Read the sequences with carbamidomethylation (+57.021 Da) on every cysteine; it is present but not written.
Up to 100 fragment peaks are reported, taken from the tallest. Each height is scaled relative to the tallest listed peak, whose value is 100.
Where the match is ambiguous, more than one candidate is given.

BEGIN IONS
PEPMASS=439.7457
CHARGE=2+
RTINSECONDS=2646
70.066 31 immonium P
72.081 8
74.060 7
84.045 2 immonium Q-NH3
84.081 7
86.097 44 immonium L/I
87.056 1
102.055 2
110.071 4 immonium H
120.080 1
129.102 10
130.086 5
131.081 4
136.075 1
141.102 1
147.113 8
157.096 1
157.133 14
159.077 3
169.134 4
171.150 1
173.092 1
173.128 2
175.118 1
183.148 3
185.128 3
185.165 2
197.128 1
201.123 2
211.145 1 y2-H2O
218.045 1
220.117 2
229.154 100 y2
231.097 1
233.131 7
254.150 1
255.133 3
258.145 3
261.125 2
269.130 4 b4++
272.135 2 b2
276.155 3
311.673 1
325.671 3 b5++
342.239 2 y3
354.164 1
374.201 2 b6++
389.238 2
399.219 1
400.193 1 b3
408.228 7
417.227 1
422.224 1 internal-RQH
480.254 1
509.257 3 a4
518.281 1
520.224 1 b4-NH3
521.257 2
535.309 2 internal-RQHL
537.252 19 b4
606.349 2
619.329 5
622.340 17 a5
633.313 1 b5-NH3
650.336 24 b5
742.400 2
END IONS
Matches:
1. DRQHLPL, probability 90%
Modifications: none
Molecular formula: C38H63N13O11
Error: -0.2 ppm
Intensity explained: 65%
Protein match: Fibrinogen alpha chain (FGA, P02671)
Position in protein: 217-223
Species: Homo sapiens
Cleavage: one end was not made by the enzyme

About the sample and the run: The biological source of the sample is Homo sapiens. Human fingertip amputations were treated with a silicone finger cap with a reservoir from which wound fluid was collected at regular intervals during regeneration. Wound fluid proteomes were profiled by gel-based LC-MS/MS to characterize four clinically defined regeneration phases (coagulation, hypergranulation, proliferation, epithelialization). Each wound fluid sample was separated on a gel and cut into several regions that were measured separately. Sample details: material: wound fluid; clinical group: fingertip amputation wound; treatment: silicone finger cap. Digestion enzyme: trypsin. Recorded on Q Exactive HF.